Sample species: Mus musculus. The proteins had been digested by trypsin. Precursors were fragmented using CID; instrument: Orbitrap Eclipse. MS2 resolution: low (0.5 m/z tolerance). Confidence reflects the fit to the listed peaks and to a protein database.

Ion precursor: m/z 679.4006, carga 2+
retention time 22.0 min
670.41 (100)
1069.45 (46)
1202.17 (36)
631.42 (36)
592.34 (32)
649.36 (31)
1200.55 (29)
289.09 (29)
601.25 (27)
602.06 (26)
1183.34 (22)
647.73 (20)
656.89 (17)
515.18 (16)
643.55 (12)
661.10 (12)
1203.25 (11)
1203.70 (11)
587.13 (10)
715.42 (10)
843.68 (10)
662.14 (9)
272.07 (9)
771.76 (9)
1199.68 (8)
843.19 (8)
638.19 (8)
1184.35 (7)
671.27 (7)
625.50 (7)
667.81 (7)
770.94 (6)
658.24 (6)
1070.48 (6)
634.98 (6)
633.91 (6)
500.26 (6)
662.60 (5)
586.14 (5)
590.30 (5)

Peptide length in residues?
8 amino acid residues.

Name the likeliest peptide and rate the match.
(+229.16)-K(+229.16)QGAPENR [confident]

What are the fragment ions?
* 272.07 = y2-NH3
* 289.09 = y2
* 515.18 = y4
* 586.14 = y5
* 587.13 = b1
* 592.34 = b7 2+
* 643.55 = y6
* 670.41 = precursor-H2O 2+
* 715.42 = b2
* 843.68 = b4
* 1069.45 = b6
* 1070.48 = b6 iso1

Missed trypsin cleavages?
1 altogether: after K1.

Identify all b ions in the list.
b1, b2, b4, b6 and b7.